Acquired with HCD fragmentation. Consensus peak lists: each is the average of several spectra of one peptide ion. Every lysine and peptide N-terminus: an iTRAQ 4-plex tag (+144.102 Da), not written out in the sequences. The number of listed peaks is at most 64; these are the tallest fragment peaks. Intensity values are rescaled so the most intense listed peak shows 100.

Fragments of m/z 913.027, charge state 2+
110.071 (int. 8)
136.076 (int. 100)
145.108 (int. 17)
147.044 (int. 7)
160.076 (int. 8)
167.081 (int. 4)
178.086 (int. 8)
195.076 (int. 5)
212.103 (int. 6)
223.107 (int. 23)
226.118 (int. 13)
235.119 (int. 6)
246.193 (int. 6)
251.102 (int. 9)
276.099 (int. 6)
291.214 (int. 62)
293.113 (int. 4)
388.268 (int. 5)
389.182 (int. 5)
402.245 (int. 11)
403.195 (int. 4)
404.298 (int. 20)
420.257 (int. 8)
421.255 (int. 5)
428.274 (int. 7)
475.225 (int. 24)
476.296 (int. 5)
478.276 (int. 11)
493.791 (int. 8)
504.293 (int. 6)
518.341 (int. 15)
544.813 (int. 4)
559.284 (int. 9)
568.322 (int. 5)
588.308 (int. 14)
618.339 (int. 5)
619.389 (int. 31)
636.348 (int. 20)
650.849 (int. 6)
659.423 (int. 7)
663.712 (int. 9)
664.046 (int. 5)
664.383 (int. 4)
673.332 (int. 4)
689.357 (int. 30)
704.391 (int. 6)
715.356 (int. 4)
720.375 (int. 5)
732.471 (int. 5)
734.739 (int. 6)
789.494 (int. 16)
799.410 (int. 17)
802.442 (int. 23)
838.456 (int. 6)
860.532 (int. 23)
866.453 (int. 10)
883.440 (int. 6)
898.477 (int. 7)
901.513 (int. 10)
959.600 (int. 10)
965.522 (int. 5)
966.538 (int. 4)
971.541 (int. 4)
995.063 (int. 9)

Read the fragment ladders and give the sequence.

A precursor at m/z 913.027 with charge 2+ means a neutral mass of 1824.039 Da.

The y series is read from the C-terminus and starts from water plus a proton (19.018):
y1 291.214: +272.196 = K(+144.10)
y2 404.298: +113.084 = L/I
y3 518.341: +114.043 = N
y4 619.389: +101.048 = T
y5 732.471: +113.082 = L/I
y6 789.494: +57.023 = G
y7 860.532: +71.038 = A
y8 959.600: +99.068 = V
MH+ - last y ion: 865.45 = a gap of unknown composition

Series: b; read from: N-terminus; start: a proton (1.007):
b2 421.255: +420.248 = perhaps L/I + Y, after taking off the terminal +144.10 (order unknown)
b3 478.276: +57.021 = G
b? 866.453: +388.177 = a gap of unknown composition
b? 965.522: +99.069 = V

From these steps alone: <420.248>G<388.177>VAGLTNLK. Read L as L or I.

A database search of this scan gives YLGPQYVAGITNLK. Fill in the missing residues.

Gap 420.248 -> [iTRAQ4plex]-YL (420.249)
Gap 388.177 -> PQY (388.175)
Its calculated mass is 1824.039 Da, and the precursor gives 1824.039.

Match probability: 99%
Peak assignments: 136.076 [imm. Y] | 145.108 [cleaved tag] | 226.118 [int(PQ)] | 291.214 [y1+] | 389.182 [int(PQY)] | 404.298 [y2+] | 421.255 [b2+] | 478.276 [b3+] | 518.341 [y3+] | 559.284 [int(PQYVA)] | 619.389 [y4+] | 732.471 [y5+] | 789.494 [y6+] | 838.456 [a6+] | 860.532 [y7+] | 866.453 [b6+] | 959.600 [y8+] | 965.522 [b7+] | 966.538 [b7+ iso1]